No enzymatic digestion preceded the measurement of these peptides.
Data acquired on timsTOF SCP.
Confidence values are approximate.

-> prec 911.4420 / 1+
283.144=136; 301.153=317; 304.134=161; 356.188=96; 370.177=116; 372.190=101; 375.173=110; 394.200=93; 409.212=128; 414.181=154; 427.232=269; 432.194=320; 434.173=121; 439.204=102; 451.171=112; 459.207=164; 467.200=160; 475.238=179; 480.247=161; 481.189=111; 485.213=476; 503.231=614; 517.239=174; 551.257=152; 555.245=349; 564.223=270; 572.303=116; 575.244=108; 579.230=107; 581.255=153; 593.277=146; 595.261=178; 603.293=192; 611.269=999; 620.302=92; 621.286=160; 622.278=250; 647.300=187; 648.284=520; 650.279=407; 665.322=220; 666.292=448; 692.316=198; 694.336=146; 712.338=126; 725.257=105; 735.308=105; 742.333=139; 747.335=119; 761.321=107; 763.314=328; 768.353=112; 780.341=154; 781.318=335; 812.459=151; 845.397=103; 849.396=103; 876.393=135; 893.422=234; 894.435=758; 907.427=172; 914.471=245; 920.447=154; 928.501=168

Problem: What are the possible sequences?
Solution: AQTMAYNI (99%)

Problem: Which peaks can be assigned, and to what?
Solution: b5 (503.23); b6-H2O (648.28); b6 (666.29); b7-NH3 (763.31); b4 (432.19); b3 (301.15); p-H2O (893.42); a5 (475.24); y4 (480.25); int(TMA) (304.13); int(TMAY) (467.20); b7 (780.34); b4-H2O (414.18); y6-H2O (694.34); y3 (409.21); y6 (712.34)